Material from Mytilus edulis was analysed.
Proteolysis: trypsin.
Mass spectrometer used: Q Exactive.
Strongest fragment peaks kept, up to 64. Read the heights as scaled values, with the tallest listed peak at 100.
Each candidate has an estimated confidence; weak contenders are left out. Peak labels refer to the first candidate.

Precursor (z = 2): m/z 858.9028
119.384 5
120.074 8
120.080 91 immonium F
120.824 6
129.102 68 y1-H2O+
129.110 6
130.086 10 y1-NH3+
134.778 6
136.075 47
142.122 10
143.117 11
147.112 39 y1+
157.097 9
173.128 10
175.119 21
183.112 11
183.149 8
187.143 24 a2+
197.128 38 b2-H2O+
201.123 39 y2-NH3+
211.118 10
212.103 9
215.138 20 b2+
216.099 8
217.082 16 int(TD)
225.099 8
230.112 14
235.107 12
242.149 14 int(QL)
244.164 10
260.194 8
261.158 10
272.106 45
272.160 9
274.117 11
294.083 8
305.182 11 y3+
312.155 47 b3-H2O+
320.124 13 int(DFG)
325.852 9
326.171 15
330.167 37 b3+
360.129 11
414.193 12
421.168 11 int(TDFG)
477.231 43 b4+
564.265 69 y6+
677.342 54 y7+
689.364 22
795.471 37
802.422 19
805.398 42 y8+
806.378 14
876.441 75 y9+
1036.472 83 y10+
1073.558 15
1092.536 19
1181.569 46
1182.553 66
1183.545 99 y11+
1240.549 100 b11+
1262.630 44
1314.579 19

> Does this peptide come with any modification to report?
Yes, the peptide is modified: carbamidomethylation on C7.

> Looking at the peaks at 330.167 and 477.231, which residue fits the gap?
The spacing of 147.064 matches phenylalanine (F), whose residue mass is 147.068.

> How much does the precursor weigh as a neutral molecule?
M = (m/z − 1.00728) × 2 = 1715.791 Da.

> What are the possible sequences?
LTDFGFC[+57.0215]AQLSGDSAK [99%]